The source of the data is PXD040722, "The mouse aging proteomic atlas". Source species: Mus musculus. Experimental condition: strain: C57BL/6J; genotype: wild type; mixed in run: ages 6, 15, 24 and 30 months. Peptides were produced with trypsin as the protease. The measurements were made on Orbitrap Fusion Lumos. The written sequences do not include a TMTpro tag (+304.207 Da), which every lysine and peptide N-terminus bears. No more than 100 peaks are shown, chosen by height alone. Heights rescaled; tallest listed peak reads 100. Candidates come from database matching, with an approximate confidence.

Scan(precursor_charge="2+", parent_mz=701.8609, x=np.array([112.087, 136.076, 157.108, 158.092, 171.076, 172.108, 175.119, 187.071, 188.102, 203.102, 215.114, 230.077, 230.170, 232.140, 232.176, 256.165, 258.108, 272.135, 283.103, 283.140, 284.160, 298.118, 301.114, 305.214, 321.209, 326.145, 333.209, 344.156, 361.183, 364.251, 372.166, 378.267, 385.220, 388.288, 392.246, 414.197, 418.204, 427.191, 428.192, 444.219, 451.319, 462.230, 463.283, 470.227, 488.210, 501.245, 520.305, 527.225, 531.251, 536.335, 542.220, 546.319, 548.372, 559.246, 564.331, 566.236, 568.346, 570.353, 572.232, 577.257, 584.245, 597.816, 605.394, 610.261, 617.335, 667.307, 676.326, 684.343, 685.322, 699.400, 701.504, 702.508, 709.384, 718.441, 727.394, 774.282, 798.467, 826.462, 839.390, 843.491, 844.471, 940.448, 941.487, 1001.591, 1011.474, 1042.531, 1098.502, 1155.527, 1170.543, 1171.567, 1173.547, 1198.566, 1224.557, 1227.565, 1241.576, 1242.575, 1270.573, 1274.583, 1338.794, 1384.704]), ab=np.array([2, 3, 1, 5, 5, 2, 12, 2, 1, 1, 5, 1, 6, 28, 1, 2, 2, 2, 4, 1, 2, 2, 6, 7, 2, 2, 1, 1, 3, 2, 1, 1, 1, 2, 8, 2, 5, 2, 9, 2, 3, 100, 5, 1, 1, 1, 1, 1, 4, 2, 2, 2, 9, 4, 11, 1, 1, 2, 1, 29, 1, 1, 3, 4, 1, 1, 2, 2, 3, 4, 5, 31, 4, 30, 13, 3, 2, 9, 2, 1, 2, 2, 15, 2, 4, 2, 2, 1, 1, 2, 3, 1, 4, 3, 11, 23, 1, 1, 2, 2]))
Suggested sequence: SATYVN[Deamidated]TEGR, probability 99%
PTMs: deamidation on N6
Chemical formula: C53[13C]7H96N14[15N]2O22
Calculated monoisotopic mass: 1401.7061 Da
Precursor error: +0.8 ppm
Explained intensity: 54%
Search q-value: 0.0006
Source protein: NADH-ubiquinone oxidoreductase 75 kDa subunit, mitochondrial (Ndufs1, Q91VD9)
Species: Mus musculus
Measured neutral mass: 1401.707 Da
Fragment annotation: 175.119 = y1, 232.140 = y2, 361.183 = y3, 462.230 = y4, 577.257 = y5, 676.326 = y6, 839.390 = y7, 1011.474 = y9, 392.246 = b1, 463.283 = b2, 564.331 = b3, 727.394 = b4, 826.462 = b5, 941.487 = b6, 1042.531 = b7, 157.108 = y1-H2O, 158.092 = y1-NH3, 215.114 = y2-NH3, 344.156 = y3-NH3, 444.219 = y4-H2O, 559.246 = y5-H2O, 546.319 = b3-H2O, 709.384 = b4-H2O, 364.251 = a1, 536.335 = a3, 699.400 = a4, 798.467 = a5, 187.071 = internal EG, 112.087 = imm(R-NH3), 136.076 = imm(Y), 305.214 = intact tag